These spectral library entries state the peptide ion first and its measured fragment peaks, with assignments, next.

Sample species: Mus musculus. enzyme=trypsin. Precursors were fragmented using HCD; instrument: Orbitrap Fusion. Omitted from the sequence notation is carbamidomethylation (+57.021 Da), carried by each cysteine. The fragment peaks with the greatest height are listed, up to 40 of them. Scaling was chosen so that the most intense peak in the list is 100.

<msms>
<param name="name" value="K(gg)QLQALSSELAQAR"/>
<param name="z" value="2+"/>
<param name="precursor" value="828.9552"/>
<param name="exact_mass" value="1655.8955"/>
<mzs>141.101 142.963 149.845 149.859 173.127 173.469 175.119 201.122 243.107 246.155 260.172 353.186 354.176 371.203 424.273 445.249 456.295 466.276 484.288 501.314 558.334 595.320 612.344 666.358 683.386 687.374 771.938 774.410 796.465 811.437 861.442 974.525 1045.563 1155.616 1156.596 1173.621 1251.671 1286.705 1397.734 1414.763</mzs>
<intensities>5 3 7 3 5 5 7 4 5 4 14 4 10 15 8 7 4 4 20 3 10 4 5 4 4 5 8 17 4 6 59 52 76 4 11 65 4 100 7 15</intensities>
<annotation>"" "" "" "" "int(LS-CO)" "" "y1" "int(LS)" "" "y2" "" "" "b2-NH3" "b2" "" "y4" "a3" "b3-H2O" "b3" "" "y5" "b4-NH3" "b4" "b5-NH3" "b5" "y6" "" "y7" "b6" "" "y8" "y9" "y10" "y11-H2O" "y11-NH3" "y11" "" "y12" "y13-NH3" "y13"</annotation>
</msms>
Confidence in the match: 99%

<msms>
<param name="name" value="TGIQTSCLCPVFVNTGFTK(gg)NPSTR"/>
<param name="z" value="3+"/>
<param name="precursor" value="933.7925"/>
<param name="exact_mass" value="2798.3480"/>
<mzs>101.071 120.080 133.043 169.133 173.469 197.128 212.102 222.146 242.149 272.161 344.197 357.159 371.194 400.219 434.151 460.252 574.298 603.305 816.432 817.422 861.421 881.460 889.959 890.474 917.481 970.476 1003.430 1021.445 1064.550 1121.568 1222.618 1318.631 1319.644 1336.664 1435.724 1582.788 1583.818 1778.883 1929.102 1929.763</mzs>
<intensities>12 27 17 37 40 15 14 21 16 15 28 22 12 14 14 67 40 15 31 12 17 11 22 21 50 13 16 24 31 92 48 15 27 100 58 44 16 17 15 13</intensities>
<annotation>"immonium Q" "immonium F" "immonium C(cam)" "int(PV-CO)" "" "int(PV)" "int(NP)" "" "int(IQ)" "b3" "int(PVF)" "int(CPV)" "" "b4" "int(CLC)" "y4" "y5" "y10-NH3 2+" "y6" "" "b8" "y15-NH3 2+" "y15 2+" "" "y7" "" "b9-H2O" "b9" "y8" "y9" "y10" "" "y11-NH3" "y11" "y12" "y13" "" "" "" ""</annotation>
</msms>
Confidence in the match: 99%